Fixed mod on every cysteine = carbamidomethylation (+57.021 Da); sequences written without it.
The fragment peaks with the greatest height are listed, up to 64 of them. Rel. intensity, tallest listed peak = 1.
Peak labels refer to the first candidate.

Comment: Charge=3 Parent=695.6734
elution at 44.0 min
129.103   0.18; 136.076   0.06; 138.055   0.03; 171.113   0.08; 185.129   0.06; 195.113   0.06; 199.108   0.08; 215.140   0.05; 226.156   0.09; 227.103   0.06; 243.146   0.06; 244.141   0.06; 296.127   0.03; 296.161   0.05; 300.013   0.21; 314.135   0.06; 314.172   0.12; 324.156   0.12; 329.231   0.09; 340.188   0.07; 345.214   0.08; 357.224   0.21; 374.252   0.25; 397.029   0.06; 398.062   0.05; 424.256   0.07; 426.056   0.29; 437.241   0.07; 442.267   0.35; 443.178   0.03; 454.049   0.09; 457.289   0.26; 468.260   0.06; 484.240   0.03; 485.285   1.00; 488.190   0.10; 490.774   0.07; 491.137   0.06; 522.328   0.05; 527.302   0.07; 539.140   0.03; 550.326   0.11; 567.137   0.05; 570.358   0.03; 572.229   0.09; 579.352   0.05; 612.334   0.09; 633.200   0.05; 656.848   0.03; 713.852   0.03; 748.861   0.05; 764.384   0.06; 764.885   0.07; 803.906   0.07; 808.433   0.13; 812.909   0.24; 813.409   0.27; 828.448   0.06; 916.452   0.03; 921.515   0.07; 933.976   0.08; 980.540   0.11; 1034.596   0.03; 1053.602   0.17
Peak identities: 129.103 [y1-H2O], 345.214 [y3], 424.256 [y4-H2O], 442.267 [y4], 527.302 [y9++], 570.358 [y5], 713.852 [y12++], 764.384 [y13++], 764.885 [y13++ isotope], 803.906 [y14-H2O++], 812.909 [y14++], 813.409 [y14++ isotope], 828.448 [y7], 933.976 [y16++], 1053.602 [y9]
Likeliest peptide: AM(ox)LEPTDEEPKEEKPPTK
Confidence: near certain
Could also be: -
Elemental formula: C89H145N21O34S; Intensity explained: 26%; Protein: X antigen family member 2 (XAGE2, Q96GT9); Position in protein: 25-42; Precursor neutral mass: 2083.998 Da; Order not shown by the fragments: A1-M2, L3-E4, D7-E9, P10-K11, P16-K18

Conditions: The sample is from Homo sapiens. Precursors were fragmented using HCD.